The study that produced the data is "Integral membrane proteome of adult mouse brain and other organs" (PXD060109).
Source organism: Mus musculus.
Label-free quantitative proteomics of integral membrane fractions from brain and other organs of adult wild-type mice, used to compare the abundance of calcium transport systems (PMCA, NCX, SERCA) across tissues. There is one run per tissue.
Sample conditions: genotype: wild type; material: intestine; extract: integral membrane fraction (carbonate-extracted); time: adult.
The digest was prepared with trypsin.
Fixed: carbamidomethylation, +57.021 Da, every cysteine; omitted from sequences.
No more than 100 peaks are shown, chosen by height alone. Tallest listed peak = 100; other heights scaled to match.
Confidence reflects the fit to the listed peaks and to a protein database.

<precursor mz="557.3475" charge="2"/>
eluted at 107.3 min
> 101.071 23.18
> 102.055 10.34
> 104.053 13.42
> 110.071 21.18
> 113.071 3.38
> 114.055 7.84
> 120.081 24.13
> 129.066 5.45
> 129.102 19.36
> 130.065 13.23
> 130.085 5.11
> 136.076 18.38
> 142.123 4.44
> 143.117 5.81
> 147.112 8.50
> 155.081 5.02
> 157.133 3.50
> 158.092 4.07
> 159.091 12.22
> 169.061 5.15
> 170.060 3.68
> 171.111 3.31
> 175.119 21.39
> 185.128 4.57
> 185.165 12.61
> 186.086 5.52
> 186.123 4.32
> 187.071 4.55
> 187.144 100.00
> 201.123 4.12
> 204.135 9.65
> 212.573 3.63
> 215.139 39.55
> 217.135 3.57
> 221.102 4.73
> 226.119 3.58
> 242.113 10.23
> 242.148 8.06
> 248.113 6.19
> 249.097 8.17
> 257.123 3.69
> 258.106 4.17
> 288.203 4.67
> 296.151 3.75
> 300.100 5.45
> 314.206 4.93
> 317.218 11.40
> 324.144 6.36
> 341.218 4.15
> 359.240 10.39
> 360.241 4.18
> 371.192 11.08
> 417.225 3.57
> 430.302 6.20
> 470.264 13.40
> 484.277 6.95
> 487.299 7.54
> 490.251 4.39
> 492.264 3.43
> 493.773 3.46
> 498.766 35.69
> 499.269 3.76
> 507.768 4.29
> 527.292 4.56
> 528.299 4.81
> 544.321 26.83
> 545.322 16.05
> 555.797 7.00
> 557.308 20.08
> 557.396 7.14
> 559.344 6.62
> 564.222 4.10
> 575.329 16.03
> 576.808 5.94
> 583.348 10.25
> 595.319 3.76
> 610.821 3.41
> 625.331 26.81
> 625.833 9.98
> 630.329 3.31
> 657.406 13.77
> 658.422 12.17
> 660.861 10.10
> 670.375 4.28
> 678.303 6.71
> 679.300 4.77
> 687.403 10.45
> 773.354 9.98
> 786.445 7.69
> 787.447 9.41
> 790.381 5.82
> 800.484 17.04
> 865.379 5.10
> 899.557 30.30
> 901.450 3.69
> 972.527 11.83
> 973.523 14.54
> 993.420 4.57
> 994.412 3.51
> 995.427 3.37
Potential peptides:
  TIVLQEIIGK (secure)
Mods: none; Mass error: -0.1 ppm; Share of listed intensity explained: 34%; Backbone bonds with an ion: 8 of 9; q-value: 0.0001; Measured neutral mass: 1112.680 Da; Order taken from the database: T1-I2
Assignments: 101.071 immonium Q; 102.055 immonium E; 129.102 y1-H2O; 130.085 y1-NH3; 147.112 y1; 186.123 y2-H2O; 187.144 a2; 204.135 y2; 215.139 b2; 314.206 b3; 317.218 y3; 341.218 internal VLQ; 371.192 internal LQE; 430.302 y4; 470.264 internal VLQE; 484.277 internal LQEI; 559.344 y5; 670.375 y6-NH3; 687.403 y6; 800.484 y7; 899.557 y8